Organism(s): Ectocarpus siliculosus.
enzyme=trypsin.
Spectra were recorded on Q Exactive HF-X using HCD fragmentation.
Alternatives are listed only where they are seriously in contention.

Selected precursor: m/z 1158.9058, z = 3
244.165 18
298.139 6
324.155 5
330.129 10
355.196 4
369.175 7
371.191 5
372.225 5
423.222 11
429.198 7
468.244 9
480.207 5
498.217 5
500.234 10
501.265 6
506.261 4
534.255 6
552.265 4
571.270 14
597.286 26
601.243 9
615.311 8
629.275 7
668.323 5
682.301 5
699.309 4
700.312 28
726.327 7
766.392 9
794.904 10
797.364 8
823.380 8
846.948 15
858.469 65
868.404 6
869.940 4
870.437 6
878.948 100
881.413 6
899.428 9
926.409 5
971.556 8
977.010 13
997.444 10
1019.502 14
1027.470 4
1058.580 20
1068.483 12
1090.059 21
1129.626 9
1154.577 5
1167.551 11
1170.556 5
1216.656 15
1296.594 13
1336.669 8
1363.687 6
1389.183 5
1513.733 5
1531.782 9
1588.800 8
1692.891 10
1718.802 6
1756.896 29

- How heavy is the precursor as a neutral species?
  Applying (m/z − 1.00728) × 3 yields 3473.696 Da.

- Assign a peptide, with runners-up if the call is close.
  AEEVAAEPEAAVEPEPVPAGPAM[Oxidation]SASIPFLEQPK (prob. 99%)

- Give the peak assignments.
  y17++ 878.948 | y7 858.469 | y17 1756.896 | b7 700.312 | internal PEAAVE 597.286 | y21++ 1090.059 | y9 1058.580 | y2 244.165 | y11 1216.656 | y17-CH4SO++ 846.948 | b6 571.270 | y19++ 977.010 | b13 1296.594 | b11 1068.483 | b12 1167.551 | internal PEPV 423.222 | y15++ 794.904 | b5 500.234 | b3 330.129 | b10 997.444 | y17-CH4SO 1692.891 | y10 1129.626 | internal LEQP 468.244 | y14++ 766.392 | y14 1531.782 | y15 1588.800 | b8 797.364 | y8 971.556 | internal PFLEQ 615.311 | b4 429.198 | internal AAEP 369.175 | b17 1718.802 | y4 501.265 | y12 1363.687 | internal AEP 298.139 | y17-NH3++ 870.437 | y3 372.225 | internal LEQ 371.191 | y22++ 1154.577 | b9 926.409 | b7-H2O 682.301 | internal PEP 324.155 | y17-H2O++ 869.940 | y3-NH3 355.196

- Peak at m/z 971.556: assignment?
  The ion y8 gives the peak at m/z 971.556; it corresponds to the last 8 residues (IPFLEQPK), charge 1+.

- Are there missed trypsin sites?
  None.

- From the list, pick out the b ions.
  b3, b4, b5, b6, b7, b8, b9, b10, b11, b12, b13 and b17.

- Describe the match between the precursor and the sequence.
  That is an error of +1.3 ppm, since the calculated m/z is 1158.9043.